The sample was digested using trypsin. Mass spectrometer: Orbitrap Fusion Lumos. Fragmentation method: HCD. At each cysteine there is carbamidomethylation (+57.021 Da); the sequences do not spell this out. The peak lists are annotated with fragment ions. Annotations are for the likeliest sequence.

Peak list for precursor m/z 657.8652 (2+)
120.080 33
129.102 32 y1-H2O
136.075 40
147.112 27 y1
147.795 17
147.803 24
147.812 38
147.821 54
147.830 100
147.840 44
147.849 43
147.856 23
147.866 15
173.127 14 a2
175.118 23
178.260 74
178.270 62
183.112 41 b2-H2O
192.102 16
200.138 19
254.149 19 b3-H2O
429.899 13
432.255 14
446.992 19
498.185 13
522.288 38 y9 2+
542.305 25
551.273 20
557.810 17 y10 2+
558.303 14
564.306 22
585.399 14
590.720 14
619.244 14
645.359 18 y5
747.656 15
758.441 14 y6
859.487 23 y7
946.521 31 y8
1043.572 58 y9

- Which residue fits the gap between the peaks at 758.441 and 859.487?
  Spacing 101.046 -> threonine (T), residue mass 101.048.

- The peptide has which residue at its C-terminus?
  K, that is, lysine.

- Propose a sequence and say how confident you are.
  {"LSAPSTLLQEQK": 0.99}

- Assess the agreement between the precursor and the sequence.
  Error -2.5 ppm vs. calculated m/z 657.8668.

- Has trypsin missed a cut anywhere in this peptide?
  Missed sites: 0.

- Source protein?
  Sorbin and SH3 domain containing 1 (SORBS1, A0A2I3M4U0, Papio anubis), residues 532 to 543.

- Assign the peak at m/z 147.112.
  The peak at m/z 147.112 is the ion y1, which here means the last residue (K), charge 1+.